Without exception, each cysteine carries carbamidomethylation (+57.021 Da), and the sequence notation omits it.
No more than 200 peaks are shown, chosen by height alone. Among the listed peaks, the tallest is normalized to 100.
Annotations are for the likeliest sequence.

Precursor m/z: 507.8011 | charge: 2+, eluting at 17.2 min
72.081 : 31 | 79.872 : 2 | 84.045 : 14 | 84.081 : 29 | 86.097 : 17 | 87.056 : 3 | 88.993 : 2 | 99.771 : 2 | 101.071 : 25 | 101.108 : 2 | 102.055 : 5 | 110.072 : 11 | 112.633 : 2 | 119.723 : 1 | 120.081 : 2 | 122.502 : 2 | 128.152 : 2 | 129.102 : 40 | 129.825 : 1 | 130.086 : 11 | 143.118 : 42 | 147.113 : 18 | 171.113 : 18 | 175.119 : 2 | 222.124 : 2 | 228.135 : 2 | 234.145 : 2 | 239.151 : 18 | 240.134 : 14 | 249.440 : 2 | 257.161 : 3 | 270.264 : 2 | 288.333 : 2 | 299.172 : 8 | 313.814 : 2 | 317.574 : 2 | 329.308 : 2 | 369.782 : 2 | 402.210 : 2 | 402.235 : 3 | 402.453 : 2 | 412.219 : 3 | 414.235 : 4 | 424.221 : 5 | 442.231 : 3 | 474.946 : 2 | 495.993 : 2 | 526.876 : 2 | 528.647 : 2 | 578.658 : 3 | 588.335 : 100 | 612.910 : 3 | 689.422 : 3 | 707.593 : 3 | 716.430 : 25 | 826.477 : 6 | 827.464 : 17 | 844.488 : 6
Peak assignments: 147.11 -> y1, 588.34 -> y6, 716.43 -> y7, 844.49 -> y8, 171.11 -> b2, 299.17 -> b3, 129.10 -> y1-H2O, 130.09 -> y1-NH3, 826.48 -> y8-H2O, 827.46 -> y8-NH3, 414.24 -> y8-NH3++, 143.12 -> a2, 228.14 -> internal VQ, 257.16 -> internal QK, 442.23 -> internal PGSSL, 72.08 -> immonium V, 84.05 -> immonium Q-NH3, 84.08 -> immonium K-NH3, 86.10 -> immonium L/I, 101.07 -> immonium Q, 101.11 -> immonium K
Peptide: AVQKPGSSLK
Certainty: 90%
Could also be: n/a
Mods: none | Monoisotopic mass: 1013.5869 Da | Precursor mass error: +0.7 ppm | Cleavages seen: 4 of 9 | Protein's organism: Schistosoma mansoni | Observed mass: 1013.588 Da | Order not shown by the fragments: A1-V2, P5-L9

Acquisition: Sampled organism(s): Schistosoma mansoni. Sample conditions: material: esophageal fragment; time: adult, 45 days after mouse infection. Digestion: trypsin.